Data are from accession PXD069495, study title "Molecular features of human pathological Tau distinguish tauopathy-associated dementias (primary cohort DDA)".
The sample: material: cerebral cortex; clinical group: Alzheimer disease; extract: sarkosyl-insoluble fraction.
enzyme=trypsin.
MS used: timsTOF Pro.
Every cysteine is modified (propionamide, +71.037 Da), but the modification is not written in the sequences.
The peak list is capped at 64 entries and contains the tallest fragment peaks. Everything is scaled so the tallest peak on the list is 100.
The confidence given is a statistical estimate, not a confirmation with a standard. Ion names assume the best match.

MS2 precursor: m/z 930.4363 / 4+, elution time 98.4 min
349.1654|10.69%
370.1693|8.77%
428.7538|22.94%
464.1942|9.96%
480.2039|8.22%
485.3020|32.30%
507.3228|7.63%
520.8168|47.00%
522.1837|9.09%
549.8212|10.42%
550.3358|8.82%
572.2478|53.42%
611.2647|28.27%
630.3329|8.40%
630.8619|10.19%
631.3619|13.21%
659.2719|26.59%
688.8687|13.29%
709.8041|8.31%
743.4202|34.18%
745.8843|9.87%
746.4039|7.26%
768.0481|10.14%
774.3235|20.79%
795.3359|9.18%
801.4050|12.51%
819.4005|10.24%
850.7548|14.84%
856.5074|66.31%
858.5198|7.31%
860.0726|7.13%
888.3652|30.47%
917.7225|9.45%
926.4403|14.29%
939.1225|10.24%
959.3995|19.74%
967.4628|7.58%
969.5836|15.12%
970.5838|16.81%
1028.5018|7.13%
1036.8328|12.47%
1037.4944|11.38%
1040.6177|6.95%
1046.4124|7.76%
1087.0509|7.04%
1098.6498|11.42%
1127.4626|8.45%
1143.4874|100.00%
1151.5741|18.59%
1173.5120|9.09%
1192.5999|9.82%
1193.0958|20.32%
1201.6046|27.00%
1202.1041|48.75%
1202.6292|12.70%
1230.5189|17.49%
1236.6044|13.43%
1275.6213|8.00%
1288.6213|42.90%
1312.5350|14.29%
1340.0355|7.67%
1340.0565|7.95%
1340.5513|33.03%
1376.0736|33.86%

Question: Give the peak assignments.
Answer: 349.1654 y2; 464.1942 y3; 611.2647 y4; 774.3235 y5; 888.3652 y6; 959.3995 y7; 480.2039 y7^2; 1143.4874 y9; 572.2478 y9^2; 659.2719 y10^2; 709.8041 y11^2; 1340.0565 y22^2; 630.3329 b6; 743.4202 b7; 856.5074 b8; 428.7538 b8^2; 969.5836 b9; 485.3020 b9^2; 1040.6177 b10; 520.8168 b10^2; 630.8619 b12^2; 745.8843 b14^2; 1087.0509 b20^2; 1201.6046 b22^2; 801.4050 b22^3; 1288.6213 b23^2; 1036.8328 b28^3; 1192.5999 b22-H2O^2; 1193.0958 b22-NH3^2; 370.1693 internal PSAN; 631.3619 b12^2+i; 970.5838 b9+i; 1202.1041 b22^2+i

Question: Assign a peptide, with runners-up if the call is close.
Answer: RPYGVGLLIAGYDDMGPHIFQTCPSANYFDCR
Reliability: 0.99
Alternative assignments: -

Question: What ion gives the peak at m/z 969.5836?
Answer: m/z: 969.5836 | Ion: b9 | Description: the first 9 residues (RPYGVGLLI), charge 1+

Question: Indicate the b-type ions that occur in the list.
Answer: b6, b7, b8, b9, b10, b12, b14, b20, b22, b23 and b28.

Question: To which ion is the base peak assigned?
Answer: Ion: y9. m/z: 1143.4874. Corresponds to the last 9 residues (PSANYFDCR), charge 1+.